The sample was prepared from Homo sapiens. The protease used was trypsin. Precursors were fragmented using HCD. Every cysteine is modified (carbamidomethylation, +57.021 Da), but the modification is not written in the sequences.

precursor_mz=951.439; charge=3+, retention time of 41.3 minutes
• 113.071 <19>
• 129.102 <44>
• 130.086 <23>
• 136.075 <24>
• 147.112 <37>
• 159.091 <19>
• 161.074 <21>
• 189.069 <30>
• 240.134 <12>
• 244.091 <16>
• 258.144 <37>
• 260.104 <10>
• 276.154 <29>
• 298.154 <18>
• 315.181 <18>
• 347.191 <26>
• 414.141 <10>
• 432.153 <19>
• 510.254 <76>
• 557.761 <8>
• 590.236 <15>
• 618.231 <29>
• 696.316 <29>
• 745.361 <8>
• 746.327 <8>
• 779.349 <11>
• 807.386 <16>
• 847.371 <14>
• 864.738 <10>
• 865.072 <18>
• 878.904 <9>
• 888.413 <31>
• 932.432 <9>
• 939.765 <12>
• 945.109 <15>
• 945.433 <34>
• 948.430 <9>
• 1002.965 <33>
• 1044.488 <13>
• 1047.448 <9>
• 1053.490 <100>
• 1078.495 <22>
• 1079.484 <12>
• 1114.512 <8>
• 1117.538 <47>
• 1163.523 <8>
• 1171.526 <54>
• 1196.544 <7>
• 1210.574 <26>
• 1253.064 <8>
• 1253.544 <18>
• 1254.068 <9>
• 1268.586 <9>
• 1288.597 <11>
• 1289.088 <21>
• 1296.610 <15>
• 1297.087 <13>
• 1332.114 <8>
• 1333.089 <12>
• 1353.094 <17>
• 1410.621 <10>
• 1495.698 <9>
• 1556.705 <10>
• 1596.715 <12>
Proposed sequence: GMAGDWKTTFTVAQNERFDADYAEK picked at isotope +1
ID confidence: 0.90
Mods: none
Chemical formula: C125H183N33O42S
Calculated monoisotopic mass: 2850.2919 Da
Intensity explained: 79%
Precursor neutral mass: 2851.295 Da (M+1 peak)
Order taken from the database: G1-M2, G4-D5, A13-E16, R17-D19, A20-D21
Peaks accounted for:
y1-H2O 129.10
y1-NH3 130.09
imm(Y) 136.08
y1 147.11
imm(W) 159.09
a2 161.07
b2 189.07
int NE 244.09
y2-H2O 258.14
b3 260.10
y2 276.15
int WK 315.18
y3 347.19
b5-H2O 414.14
b5 432.15
y4 510.25
y9++ 557.76
a6 590.24
b6 618.23
y6 696.32
b7 746.33
b8 847.37
y22+++ 864.74
y22+++ isotope 865.07
y15++ 878.90
y23+++ 888.41
precursor-NH3+++ 945.43
b9 948.43
y17++ 1002.97
y18-H2O++ 1044.49
y18++ 1053.49
b19++ 1078.50
y9 1114.51
y19++ 1117.54
b21++ 1171.53
b11 1196.54
y20++ 1210.57
b22++ 1253.06
y22++ 1296.61
y23++ 1332.11
b24++ 1353.09
y13 1556.71